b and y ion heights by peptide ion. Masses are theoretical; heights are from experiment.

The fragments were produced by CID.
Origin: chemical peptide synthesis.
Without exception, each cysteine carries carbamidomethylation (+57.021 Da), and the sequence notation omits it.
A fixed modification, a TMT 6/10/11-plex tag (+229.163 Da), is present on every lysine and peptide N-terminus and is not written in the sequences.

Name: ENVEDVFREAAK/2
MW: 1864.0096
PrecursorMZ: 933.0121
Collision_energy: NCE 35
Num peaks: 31
359.213 90 b_1+
376.276 160 y_1+
447.313 70 y_2+
473.256 130 b_2+
475.785 20 y_6++
518.350 140 y_3+
525.319 260 y_7++
572.324 100 b_3+
582.832 120 y_8++
609.819 30 b_8++
647.393 140 y_4+
674.341 50 b_9++
696.888 50 y_10++
701.367 250 b_4+
709.859 80 b_10++
745.378 200 b_11++
753.909 589 y_11++
803.494 70 y_5+
816.394 999 b_5+
915.462 330 b_6+
950.562 100 y_6+
1049.630 929 y_7+
1062.531 60 b_7+
1164.657 230 y_8+
1218.632 70 b_8+
1293.700 110 y_9+
1347.674 90 b_9+
1392.768 40 y_10+
1418.711 30 b_10+
1489.748 120 b_11+
1506.811 110 y_11+

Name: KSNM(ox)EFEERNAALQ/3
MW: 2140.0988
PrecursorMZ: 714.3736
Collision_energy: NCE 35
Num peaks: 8
394.755 250 b_3++
606.328 750 b_6++
670.850 750 b_7++
672.379 500 y_6+
735.371 250 b_8++
801.421 500 y_7+
941.480 999 b_12++
998.022 999 b_13++

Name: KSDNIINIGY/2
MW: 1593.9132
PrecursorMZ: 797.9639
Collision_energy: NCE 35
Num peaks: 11
466.230 10 y_4+
508.811 130 b_5++
565.353 210 b_6++
587.428 10 b_1+
622.374 999 b_7++
678.916 450 b_8++
707.427 400 b_9++
903.530 20 b_4+
1016.614 50 b_5+
1129.698 100 b_6+
1243.741 20 b_7+

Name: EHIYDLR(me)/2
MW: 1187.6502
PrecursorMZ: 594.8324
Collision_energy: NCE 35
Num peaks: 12
189.135 30 y_1+
302.219 709 y_2+
359.213 30 b_1+
444.227 50 b_5++
496.272 20 b_2+
500.769 10 b_6++
580.309 10 y_4+
609.356 30 b_3+
772.419 20 b_4+
830.452 30 y_6+
887.446 999 b_5+
1000.530 30 b_6+

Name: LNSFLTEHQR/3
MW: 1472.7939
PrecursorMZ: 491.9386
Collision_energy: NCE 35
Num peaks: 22
175.119 50 y_1+
220.622 120 y_3++
285.143 50 y_4++
303.178 200 y_2+
335.667 300 y_5++
343.254 20 b_1+
392.209 210 y_6++
440.236 480 y_3+
457.297 80 b_2+
465.743 70 y_7++
509.259 70 y_8++
544.329 509 b_3+
566.281 10 y_9++
569.279 400 y_4+
586.319 220 b_8++
650.348 140 b_9++
670.327 999 y_5+
691.398 839 b_4+
783.411 250 y_6+
804.482 280 b_5+
905.529 50 b_6+
1034.572 80 b_7+

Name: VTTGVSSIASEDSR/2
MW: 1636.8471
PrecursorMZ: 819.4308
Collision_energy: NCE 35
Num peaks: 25
262.151 440 y_2+
329.239 180 b_1+
377.178 60 y_3+
430.286 110 b_2+
506.221 10 y_4+
531.334 90 b_3+
588.355 150 b_4+
593.253 60 y_5+
664.290 120 y_6+
687.424 240 b_5+
774.456 100 b_6+
777.374 50 y_7+
861.488 100 b_7+
864.406 80 y_8+
951.438 250 y_9+
974.572 150 b_8+
1045.609 180 b_9+
1050.506 60 y_10+
1107.528 210 y_11+
1132.641 50 b_10+
1208.575 190 y_12+
1261.684 120 b_11+
1309.623 539 y_13+
1376.711 999 b_12+
1463.743 50 b_13+

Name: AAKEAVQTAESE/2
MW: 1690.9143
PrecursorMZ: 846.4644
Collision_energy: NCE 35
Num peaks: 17
301.207 20 b_1+
372.244 10 b_2+
514.829 120 b_6++
536.220 10 y_5+
578.858 350 b_7++
629.382 270 b_8++
664.901 370 b_9++
729.502 999 b_3+
772.938 380 b_11++
858.545 60 b_4+
929.582 100 b_5+
1028.651 190 b_6+
1156.709 90 b_7+
1257.757 20 b_8+
1320.684 20 y_10+
1328.794 10 b_9+
1391.722 30 y_11+

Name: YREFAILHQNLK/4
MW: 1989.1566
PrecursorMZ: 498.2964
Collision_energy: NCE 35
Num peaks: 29
245.184 10 y_2++
275.171 20 b_2++
339.692 50 b_3++
366.234 40 y_4++
376.276 400 y_1+
413.226 10 b_4++
420.575 90 b_8+++
434.764 20 y_5++
448.745 30 b_5++
463.261 569 b_9+++
481.284 20 y_10+++
489.360 170 y_2+
501.275 110 b_10+++
505.287 70 b_6++
533.317 30 y_11+++
538.970 240 b_11+++
547.848 70 y_7++
561.829 350 b_7++
583.366 40 y_8++
603.403 300 y_3+
630.359 999 b_8++
656.901 20 y_9++
694.388 30 b_9++
721.422 10 y_10++
731.461 30 y_4+
751.409 20 b_10++
807.951 10 b_11++
1009.567 20 b_6+
1122.651 70 b_7+

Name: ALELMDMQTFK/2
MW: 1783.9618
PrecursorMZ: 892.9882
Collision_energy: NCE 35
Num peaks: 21
301.207 188 b_1+
376.276 352 y_1+
414.291 213 b_2+
523.344 237 y_2+
543.334 614 b_3+
624.392 336 y_3+
656.418 467 b_4+
742.888 16 y_10++
752.450 237 y_4+
787.459 336 b_5+
883.491 999 y_5+
902.485 819 b_6+
998.518 377 y_6+
1033.526 205 b_7+
1129.558 418 y_7+
1161.584 221 b_8+
1242.642 459 y_8+
1262.632 115 b_9+
1371.685 229 y_9+
1409.701 98 b_10+
1484.769 229 y_10+